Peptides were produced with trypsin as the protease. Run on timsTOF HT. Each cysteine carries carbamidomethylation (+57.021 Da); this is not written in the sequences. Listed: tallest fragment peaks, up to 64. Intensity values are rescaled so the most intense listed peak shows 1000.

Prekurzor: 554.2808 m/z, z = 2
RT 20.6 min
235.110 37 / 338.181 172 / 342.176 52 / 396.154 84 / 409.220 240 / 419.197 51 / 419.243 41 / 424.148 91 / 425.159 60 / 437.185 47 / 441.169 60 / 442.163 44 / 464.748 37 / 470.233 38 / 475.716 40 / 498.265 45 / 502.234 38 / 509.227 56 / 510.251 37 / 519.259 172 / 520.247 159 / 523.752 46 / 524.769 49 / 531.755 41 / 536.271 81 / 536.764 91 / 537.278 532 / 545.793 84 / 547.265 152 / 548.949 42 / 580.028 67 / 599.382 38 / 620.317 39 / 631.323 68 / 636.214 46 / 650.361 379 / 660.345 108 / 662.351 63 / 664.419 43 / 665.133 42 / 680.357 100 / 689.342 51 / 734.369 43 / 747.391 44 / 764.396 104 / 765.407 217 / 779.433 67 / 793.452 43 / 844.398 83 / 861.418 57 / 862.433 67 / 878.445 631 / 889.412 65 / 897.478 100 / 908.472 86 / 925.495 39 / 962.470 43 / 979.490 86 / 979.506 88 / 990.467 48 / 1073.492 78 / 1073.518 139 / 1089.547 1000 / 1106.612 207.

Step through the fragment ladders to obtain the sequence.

Precursor neutral mass is 1106.547 Da (m/z 554.2808, charge state 2+).

The y ions, taken from the C-terminus, build up from water plus a proton (19.018):
y2 338.181: +319.163 = maybe R + Y; order not shown
y3 409.220: +71.039 = A
y4 537.278: +128.058 = Q
y5 650.361: +113.083 = L/I
y6 764.396: +114.035 = N
y7 878.445: +114.049 = N
y8 979.490: +101.045 = T
Between the last y ion and the whole peptide (MH+): 128.06 = Q

So far the sequence reads QTNNLQA(319.163 Da), with masses in place of the unread parts. Mass does not tell L from I, so L stands for either.

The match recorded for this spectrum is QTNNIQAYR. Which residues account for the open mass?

319.163 = YR (calculated 319.164)
The peptide's calculated mass is 1106.547 Da.

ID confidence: 99%
What each peak is: 338.18: y2; 409.22: y3; 537.28: y4; 650.36: y5; 764.40: y6; 878.45: y7; 979.49: y8; 520.25: y4-NH3; 861.42: y7-NH3; 962.47: y8-NH3; 441.17: b4-NH3; 342.18: int NNI; 470.23: int NNIQ